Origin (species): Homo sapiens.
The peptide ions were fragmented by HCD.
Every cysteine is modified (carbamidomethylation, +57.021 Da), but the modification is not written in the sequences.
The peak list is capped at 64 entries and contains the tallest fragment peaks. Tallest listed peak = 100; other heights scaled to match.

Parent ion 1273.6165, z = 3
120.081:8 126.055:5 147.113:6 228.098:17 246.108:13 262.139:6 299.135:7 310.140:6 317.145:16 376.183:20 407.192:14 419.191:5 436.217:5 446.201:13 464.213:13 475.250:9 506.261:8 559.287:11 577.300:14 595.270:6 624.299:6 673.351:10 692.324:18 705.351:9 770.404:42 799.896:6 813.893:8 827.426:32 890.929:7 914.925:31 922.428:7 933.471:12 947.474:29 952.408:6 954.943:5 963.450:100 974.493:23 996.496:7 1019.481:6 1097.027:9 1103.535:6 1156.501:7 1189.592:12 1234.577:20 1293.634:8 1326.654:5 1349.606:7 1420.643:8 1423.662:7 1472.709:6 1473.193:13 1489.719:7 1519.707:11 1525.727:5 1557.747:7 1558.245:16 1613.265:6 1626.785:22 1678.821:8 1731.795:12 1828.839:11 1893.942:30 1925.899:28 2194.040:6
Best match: SSAAFLQGLWQHYHPGLPPPDVADMEFGPPTVNDK
Chance of being right: 0.99
Alternative assignments: none
Chemical formula: C175H252N44O51S
Bonds covered: 26 of 34
From protein: Multiple inositol polyphosphate phosphatase 1 (MINPP1, Q9UNW1)
Location: 190-224
Protein's organism: Homo sapiens
Measured neutral mass: 3817.828 Da
Labelled peaks:
120.081 8 imm(F)
126.055 5 ?
147.113 6 y1
228.098 17 b3-H2O
246.108 13 b3
262.139 6 y2
299.135 7 b4-H2O
310.140 6 internal PPD
317.145 16 b4
376.183 20 y3
407.192 14 internal PPPD
419.191 5 ?
436.217 5 a5
446.201 13 b5-H2O
464.213 13 b5
475.250 9 y4
506.261 8 internal PPPDV
559.287 11 b6-H2O
577.300 14 b6
595.270 6 internal PPDVAD
624.299 6 internal PPTVND
673.351 10 y6
692.324 18 ?
705.351 9 b7
770.404 42 y7
799.896 6 ?
813.893 8 b14(2+)
827.426 32 y8
890.929 7 b16(2+)
914.925 31 y17(2+)
922.428 7 ?
933.471 12 ?
947.474 29 b17(2+)
952.408 6 ?
954.943 5 y18-NH3(2+)
963.450 100 y18(2+)
974.493 23 y9
996.496 7 ?
1019.481 6 ?
1097.027 9 y21(2+)
1103.535 6 y10
1156.501 7 ?
1189.592 12 b11
1234.577 20 y11
1293.634 8 ?
1326.654 5 b12
1349.606 7 y12
1420.643 8 y13
1423.662 7 ?
1472.709 6 ?
1473.193 13 ?
1489.719 7 b13
1519.707 11 y14
1525.727 5 ?
1557.747 7 y28(2+)
1558.245 16 y28(2+)+i
1613.265 6 b30-H2O(2+)
1626.785 22 b14
1678.821 8 ?
1731.795 12 y16
1828.839 11 y17
1893.942 30 b17
1925.899 28 y18
2194.040 6 ?